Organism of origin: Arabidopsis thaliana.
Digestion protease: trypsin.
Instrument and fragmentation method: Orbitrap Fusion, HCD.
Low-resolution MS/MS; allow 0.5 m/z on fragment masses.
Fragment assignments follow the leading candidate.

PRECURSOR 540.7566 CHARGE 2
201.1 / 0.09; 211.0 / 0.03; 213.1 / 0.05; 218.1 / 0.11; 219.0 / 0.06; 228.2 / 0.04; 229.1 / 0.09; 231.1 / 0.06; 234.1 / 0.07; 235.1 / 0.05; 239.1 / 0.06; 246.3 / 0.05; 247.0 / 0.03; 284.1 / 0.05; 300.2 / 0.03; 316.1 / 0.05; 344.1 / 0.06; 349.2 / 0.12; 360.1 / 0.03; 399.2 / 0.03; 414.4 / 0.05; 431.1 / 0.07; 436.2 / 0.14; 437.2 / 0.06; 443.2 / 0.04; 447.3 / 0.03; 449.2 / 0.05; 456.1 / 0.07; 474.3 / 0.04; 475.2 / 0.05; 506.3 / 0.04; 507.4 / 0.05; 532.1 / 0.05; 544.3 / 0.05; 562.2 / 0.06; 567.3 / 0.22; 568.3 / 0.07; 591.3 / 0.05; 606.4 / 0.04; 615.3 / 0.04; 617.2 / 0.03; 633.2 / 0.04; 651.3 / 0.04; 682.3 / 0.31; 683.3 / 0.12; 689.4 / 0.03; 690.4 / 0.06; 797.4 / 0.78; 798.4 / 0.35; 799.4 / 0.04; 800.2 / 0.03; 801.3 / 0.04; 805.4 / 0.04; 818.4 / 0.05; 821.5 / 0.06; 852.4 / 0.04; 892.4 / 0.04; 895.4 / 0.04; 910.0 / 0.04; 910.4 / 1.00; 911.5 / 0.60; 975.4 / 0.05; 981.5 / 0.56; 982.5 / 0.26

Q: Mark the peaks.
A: 201.1: y2-NH3 | 218.1: y2 | 349.2: y3 | 399.2: b4 | 436.2: y4 | 567.3: y5 | 568.3: y5 iso1 | 682.3: y6 | 683.3: y6 iso1 | 797.4: y7 | 798.4: y7 iso1 | 892.4: y8-H2O | 910.4: y8 | 911.5: y8 iso1 | 981.5: y9 | 982.5: y9 iso1

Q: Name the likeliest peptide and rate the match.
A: VALDDMSMAK, 0.99